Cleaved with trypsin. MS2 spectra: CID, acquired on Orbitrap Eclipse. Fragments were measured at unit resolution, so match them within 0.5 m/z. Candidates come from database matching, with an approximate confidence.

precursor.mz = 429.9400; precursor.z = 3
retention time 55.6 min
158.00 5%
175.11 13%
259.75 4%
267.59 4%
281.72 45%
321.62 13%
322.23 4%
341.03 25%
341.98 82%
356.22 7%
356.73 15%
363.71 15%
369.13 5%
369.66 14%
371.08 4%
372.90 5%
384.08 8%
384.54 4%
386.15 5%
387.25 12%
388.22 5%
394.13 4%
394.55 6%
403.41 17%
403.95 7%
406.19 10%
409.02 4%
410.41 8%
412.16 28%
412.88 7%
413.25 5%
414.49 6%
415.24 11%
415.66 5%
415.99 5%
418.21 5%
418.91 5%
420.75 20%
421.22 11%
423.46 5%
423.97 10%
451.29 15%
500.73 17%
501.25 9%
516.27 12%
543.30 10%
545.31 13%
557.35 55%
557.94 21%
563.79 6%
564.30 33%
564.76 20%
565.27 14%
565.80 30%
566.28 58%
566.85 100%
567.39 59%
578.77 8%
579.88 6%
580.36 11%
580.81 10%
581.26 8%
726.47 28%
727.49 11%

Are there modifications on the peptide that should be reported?
The answer is yes: a TMTpro tag on the N-terminus.

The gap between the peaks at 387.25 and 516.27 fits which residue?
The match is glutamate (E): gap 129.02, residue mass 129.04.

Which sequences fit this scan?
[+304.2071]-TRPLEVLR
Certainty: 0.99

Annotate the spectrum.
mz,ion
175.11,y1
281.72,b2^2
363.71,y6^2
387.25,y3
388.22,y3 13C
406.19,b1
423.97,p-H2O^3
451.29,b5^2
500.73,b6^2
516.27,y4
545.31,b2-NH3
557.35,b7^2
726.47,y6
727.49,y6 13C

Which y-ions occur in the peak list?
y1, y3, y4 and y6.

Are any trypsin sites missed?
Count: 0.